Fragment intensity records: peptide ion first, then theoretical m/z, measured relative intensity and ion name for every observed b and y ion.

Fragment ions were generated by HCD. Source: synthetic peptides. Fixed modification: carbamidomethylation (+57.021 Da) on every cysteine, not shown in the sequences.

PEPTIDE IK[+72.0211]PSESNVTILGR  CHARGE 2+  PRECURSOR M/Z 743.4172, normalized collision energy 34
175.119 78 y1
232.140 30 y2
314.207 122 b2
345.224 23 y3
458.309 12 y4
559.356 43 y5
586.817 107 y11²⁺
658.425 25 y6
686.875 42 y12²⁺
772.468 17 y7
859.500 59 y8
988.542 52 y9
1075.574 84 y10
1172.627 999 y11

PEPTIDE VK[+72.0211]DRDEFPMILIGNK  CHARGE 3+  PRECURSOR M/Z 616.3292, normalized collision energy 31
131.081 59 y2²⁺
147.113 571 y1
216.134 63 y4²⁺
261.156 542 y2
272.676 56 y5²⁺
300.192 111 b2
318.177 464 y3
343.677 23 b5²⁺
408.198 324 b6²⁺
431.261 464 y4
443.265 718 y8²⁺
481.733 218 b7²⁺
516.799 16 y9²⁺
530.259 476 b8²⁺
544.345 657 y5
581.320 98 y10²⁺
652.321 43 b10²⁺
657.429 492 y6
686.347 43 b5
716.884 30 y12²⁺
774.398 217 y13²⁺
788.470 390 y7
815.389 885 b6
874.456 174 y14²⁺
885.523 435 y8
962.458 999 b7
1190.551 211 b9

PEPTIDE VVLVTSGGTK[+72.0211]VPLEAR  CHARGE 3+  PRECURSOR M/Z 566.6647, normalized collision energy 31
175.119 141 y1
188.103 9 y3²⁺
199.144 298 b2
246.156 163 y2
293.171 192 y5²⁺
312.228 187 b3
342.706 12 y6²⁺
375.199 66 y3
411.297 36 b4
442.764 8 y7²⁺
488.283 78 y4
493.287 6 y8²⁺
507.795 2 b10²⁺
512.344 30 b5
585.336 999 y5
599.376 14 b6
662.398 4 b13²⁺
684.404 125 y6
713.419 26 b8
750.425 5 y14²⁺
762.438 4 b15²⁺
814.467 42 b9
884.520 40 y7
1014.583 18 b10
1042.589 14 y9
1099.611 17 y10
1113.651 9 b11
1186.643 17 y11
1287.690 19 y12

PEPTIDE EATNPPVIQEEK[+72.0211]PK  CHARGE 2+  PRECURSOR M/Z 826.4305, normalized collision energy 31
147.113 37 y1
201.087 110 b2
244.166 201 y2
302.135 81 b3
416.178 52 b4
444.282 55 y3
472.258 12 y7²⁺
513.230 18 b5
570.319 95 y9²⁺
573.324 45 y4
618.845 999 y10²⁺
675.867 1 y11²⁺
702.367 69 y5
709.352 23 b7
753.378 4 b13²⁺
822.436 9 b8
830.425 77 y6
943.509 118 y7
950.494 1 b9
1042.578 37 y8
1139.631 260 y9
1208.579 5 b11
1236.683 375 y10
1350.726 29 y11
1451.774 9 y12

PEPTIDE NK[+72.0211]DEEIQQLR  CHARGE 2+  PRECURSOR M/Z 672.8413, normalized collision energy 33
175.119 999 y1
288.203 172 y2
315.166 408 b2
416.262 66 y3
430.193 42 b3
465.214 44 b7²⁺
544.320 153 y4
657.404 167 y5
786.447 128 y6
915.489 192 y7
1030.516 565 y8

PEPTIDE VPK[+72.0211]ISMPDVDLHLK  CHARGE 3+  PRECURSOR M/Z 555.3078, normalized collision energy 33
147.113 311 y1
197.128 114 b2
260.197 200 y2
299.184 104 b5²⁺
313.187 43 y5²⁺
362.721 94 y6²⁺
397.245 615 b3
468.761 733 y8²⁺
510.329 654 b4
510.340 654 y4
597.361 999 b5
625.367 850 y5
724.435 659 y6
728.401 412 b6
839.462 836 y7
936.515 991 y8
940.481 241 b8
1154.576 123 b10
1154.587 123 y10